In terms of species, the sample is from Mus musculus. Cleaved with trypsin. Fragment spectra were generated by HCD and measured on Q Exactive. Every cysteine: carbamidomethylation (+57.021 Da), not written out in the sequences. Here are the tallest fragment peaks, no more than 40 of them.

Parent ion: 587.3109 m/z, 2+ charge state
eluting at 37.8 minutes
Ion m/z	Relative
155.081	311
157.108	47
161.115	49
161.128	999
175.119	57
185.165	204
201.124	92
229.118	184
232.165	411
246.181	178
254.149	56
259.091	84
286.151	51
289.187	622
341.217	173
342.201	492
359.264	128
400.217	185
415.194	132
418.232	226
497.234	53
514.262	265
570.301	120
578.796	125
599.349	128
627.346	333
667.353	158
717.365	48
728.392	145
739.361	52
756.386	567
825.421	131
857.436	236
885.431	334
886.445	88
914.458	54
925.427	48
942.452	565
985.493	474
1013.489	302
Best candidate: no peptide assigned
Neutral mass: 1172.607 Da